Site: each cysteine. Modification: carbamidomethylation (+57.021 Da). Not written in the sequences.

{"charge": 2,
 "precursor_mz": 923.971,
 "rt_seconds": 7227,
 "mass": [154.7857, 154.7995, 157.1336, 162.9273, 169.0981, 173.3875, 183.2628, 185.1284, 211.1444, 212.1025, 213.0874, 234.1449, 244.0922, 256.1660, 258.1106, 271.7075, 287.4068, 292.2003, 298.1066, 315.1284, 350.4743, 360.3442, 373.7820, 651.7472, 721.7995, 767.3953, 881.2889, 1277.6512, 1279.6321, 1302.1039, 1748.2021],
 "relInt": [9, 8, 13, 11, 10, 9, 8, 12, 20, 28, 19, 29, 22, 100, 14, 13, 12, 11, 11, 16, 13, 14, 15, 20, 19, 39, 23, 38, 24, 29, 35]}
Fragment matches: 234.1449 y2 | 767.3953 y6 | 1277.6512 y10 | 256.1660 b3 | 315.1284 internal AQD
First choice: AALAQDPNWIEQYISK (confidence 0.90)
Mods: none | Chemical formula: C84H127N21O26 | Calculated mass: 1845.9261 Da | Matched intensity: 34% | Neutral mass: 1845.927 Da

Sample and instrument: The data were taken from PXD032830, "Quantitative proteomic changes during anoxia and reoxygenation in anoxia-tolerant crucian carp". Conditions of this sample: organism: Carassius carassius. Enzymatic digestion was performed using trypsin. Instrument for these spectra: Q Exactive.